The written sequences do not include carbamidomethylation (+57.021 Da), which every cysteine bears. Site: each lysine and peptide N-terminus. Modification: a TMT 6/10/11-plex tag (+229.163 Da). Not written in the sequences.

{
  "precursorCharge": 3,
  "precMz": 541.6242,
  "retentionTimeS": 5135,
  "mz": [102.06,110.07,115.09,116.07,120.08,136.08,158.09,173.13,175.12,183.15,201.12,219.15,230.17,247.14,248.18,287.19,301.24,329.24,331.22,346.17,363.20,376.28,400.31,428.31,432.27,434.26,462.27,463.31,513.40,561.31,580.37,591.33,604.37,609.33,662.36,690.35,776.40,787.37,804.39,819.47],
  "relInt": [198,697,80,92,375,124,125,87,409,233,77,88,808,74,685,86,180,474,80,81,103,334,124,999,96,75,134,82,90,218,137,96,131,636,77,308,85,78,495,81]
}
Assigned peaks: 175.12 -> y1 +R; 363.20 -> y3 +TS; 462.27 -> y4 +V; 609.33 -> y5 +F; 819.47 -> y7 +PI; 331.22 -> b1 +T; 432.27 -> b2 +T; 561.31 -> b3 +E; 690.35 -> b4 +E; 804.39 -> b5 +N; 158.09 -> y1-NH3; 346.17 -> y3-NH3; 787.37 -> b5-NH3; 662.36 -> a4; 776.40 -> a5; 102.06 -> imm. E; 120.08 -> imm. F; 230.17 -> tag ion
Match: TTEENPIFVTSR 99%
Mods: only the fixed ones
Chemical formula: C68[13C]4H116N17[15N]O24
Precursor error: -0.4 ppm
Intensity explained: 46%
Species: Mus musculus
Order not shown by the fragments: P6-I7, T10-S11

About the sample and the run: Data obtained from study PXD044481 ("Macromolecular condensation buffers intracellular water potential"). Sample organism: Mus musculus. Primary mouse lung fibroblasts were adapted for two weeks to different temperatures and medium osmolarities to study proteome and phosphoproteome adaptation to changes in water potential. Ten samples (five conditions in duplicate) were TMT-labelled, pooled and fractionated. Experimental condition: material: primary lung fibroblasts; tmt channels: control, hypoosmotic, hyperosmotic, low temperature, high temperature (duplicates) mixed in one run. Proteolysis was carried out with trypsin. MS2 spectra: HCD, acquired on Q Exactive.